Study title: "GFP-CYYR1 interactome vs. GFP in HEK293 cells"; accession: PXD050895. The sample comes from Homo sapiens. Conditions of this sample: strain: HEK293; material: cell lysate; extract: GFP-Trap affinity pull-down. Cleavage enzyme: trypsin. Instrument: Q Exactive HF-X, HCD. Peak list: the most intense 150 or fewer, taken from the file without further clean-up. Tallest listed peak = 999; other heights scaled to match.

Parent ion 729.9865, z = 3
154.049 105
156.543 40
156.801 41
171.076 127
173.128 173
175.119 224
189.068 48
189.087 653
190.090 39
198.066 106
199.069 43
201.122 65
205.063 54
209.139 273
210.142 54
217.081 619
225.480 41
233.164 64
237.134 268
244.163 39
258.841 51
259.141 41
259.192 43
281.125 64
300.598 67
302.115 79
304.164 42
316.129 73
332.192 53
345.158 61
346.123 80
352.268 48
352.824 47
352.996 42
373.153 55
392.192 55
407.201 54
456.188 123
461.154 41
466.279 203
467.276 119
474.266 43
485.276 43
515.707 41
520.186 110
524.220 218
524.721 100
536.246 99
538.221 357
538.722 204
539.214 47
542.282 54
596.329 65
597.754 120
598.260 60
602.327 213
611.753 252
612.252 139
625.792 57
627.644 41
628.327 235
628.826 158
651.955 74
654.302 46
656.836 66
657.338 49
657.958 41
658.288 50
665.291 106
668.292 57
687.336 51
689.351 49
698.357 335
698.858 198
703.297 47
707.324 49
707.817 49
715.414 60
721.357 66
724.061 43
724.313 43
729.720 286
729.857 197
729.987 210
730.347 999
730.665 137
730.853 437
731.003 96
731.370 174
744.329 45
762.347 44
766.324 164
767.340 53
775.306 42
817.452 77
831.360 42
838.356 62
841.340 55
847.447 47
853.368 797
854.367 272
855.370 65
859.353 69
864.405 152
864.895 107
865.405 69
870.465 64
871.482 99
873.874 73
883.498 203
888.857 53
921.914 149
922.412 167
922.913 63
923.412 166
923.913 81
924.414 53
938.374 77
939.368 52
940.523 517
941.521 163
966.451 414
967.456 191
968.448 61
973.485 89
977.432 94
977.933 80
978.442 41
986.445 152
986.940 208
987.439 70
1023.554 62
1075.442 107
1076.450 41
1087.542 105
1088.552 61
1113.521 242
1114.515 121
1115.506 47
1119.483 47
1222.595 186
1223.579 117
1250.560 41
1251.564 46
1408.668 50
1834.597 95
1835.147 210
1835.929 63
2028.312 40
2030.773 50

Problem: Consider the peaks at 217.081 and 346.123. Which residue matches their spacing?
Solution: It works out to 129.042, which fits glutamate (E) (residue mass 129.043).

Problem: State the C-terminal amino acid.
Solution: Arginine, i.e. R.

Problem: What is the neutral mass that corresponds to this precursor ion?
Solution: That works out to 2186.938 Da: (m/z − 1.00728) × 3.

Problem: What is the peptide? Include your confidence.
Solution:
1. SEEDGKEYHFISTEEMTR [0.99]

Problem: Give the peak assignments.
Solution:
- y1, 175.119
- a2, 189.087
- a2 M+1, 190.090
- b2, 217.081
- y2-NH3, 259.141
- b3, 346.123
- y3, 407.201
- b4, 461.154
- y4, 536.246
- b9++, 538.221
- b9++ M+1, 538.722
- b10++, 611.753
- b10++ M+1, 612.252
- y10++, 625.792
- y16+++, 657.958
- y16+++ M+1, 658.288
- y5, 665.291
- b11++, 668.292
- b12-NH3++, 703.297
- y11++, 707.324
- precursor-NH3+++, 724.313
- precursor+++, 729.987
- b13++, 762.347
- y6, 766.324
- b7, 775.306
- y7, 853.368
- y7 M+1, 854.367
- y7 M+2, 855.370
- y14++, 864.405
- y15++, 921.914
- y15++ M+1, 922.412
- y15++ M+2, 922.913
- b8, 938.374
- y8, 966.451
- y8 M+1, 967.456
- y16-H2O++, 977.432
- y16-H2O++ M+1, 977.933
- y16-H2O++ M+2, 978.442
- y16++, 986.445
- y16++ M+1, 986.940
- y16++ M+2, 987.439
- b9, 1075.442
- b9 M+1, 1076.450
- y9, 1113.521
- y9 M+1, 1114.515
- y10, 1250.560
- y10 M+1, 1251.564
Probably co-isolated: M(+15.99)GPAM(+15.99)GPALGAGIER, 2+, precursor 730.35. Ions: b2 205.063, b3 302.115, b4 373.153, y4 474.266, b5 520.186, y6 602.327, y9 883.498, y10 940.523